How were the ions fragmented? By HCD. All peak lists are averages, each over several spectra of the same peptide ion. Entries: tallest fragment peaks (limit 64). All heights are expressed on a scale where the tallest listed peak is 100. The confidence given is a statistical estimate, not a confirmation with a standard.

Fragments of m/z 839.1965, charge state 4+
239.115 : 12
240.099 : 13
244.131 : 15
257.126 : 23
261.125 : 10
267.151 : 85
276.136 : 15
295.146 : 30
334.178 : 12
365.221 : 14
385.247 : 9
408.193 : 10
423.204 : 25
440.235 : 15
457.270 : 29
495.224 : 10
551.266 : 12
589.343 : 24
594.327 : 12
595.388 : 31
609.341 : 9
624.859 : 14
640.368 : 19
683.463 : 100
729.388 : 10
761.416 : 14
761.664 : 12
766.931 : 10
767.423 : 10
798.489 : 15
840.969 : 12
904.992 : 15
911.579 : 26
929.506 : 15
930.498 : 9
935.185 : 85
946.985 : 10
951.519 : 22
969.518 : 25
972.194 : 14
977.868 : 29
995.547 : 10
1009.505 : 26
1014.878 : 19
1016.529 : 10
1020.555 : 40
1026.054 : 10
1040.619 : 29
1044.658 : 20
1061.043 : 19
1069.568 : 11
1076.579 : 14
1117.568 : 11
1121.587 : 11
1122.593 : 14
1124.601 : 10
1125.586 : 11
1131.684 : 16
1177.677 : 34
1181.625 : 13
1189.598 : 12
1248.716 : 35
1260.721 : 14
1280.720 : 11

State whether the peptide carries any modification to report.
None to report.

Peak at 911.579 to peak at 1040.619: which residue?
The observed gap, 129.040, agrees with the residue mass of glutamate (E), 129.043.

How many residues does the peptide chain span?
Number of residues: 29.

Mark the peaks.
683.46 (y6), 798.49 (y7), 911.58 (y8), 1040.62 (y9), 1177.68 (y10), 589.34 (y10²⁺), 1248.72 (y11), 624.86 (y11²⁺), 766.93 (y14²⁺), 904.99 (y16²⁺), 969.52 (y17²⁺), 1026.05 (y18²⁺), 1076.58 (y19²⁺), 935.19 (y25³⁺), 977.87 (y26³⁺), 1020.56 (y27³⁺), 1069.57 (y28³⁺), 295.15 (b2), 423.20 (b3), 551.27 (b4), 267.15 (a2), 257.13 (internal QQ), 276.14 (internal FQ), 495.22 (internal HELD), 767.42 (y14²⁺+i)

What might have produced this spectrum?
* FFQQPALRDVTIEEFNAVAHELDPIVAKR | 0.99